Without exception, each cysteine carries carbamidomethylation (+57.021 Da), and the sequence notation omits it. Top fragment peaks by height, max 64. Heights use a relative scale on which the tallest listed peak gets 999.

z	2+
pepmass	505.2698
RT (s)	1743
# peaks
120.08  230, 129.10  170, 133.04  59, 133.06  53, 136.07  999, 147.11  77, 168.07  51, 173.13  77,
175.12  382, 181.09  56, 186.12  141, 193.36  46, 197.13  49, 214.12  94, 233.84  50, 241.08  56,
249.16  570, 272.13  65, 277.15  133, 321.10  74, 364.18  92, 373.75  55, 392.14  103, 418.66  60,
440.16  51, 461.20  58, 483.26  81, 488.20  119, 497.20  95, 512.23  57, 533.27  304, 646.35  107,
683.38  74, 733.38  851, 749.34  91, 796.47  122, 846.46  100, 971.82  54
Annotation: 175.12 -> y1+ +R, 533.27 -> y5+, 646.35 -> y6+ +L, 733.38 -> y7+ +S, 846.46 -> y8+ +L, 277.15 -> b2+ +YL, 364.18 -> b3+ +S, 249.16 -> a2+, 136.07 -> imm. Y
Matches:
#1 YLSLGATER | 99%
Elemental formula: C44H72N12O15
Calculated monoisotopic mass: 1008.5240 Da
Error: +1.0 ppm
Backbone bonds with an ion: 5 of 8
Precursor neutral mass: 1008.525 Da
Order not fixed by the main ion series: G5-E8

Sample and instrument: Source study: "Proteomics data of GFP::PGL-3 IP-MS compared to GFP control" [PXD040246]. The origin of the sample is Caenorhabditis elegans. Experimental condition: material: embryos; treatment: heat stress (26 °C); extract: GFP-Trap immunoprecipitation. Protein cleavage by trypsin. Fragmentation was carried out by HCD, with Orbitrap Exploris 480 as the instrument.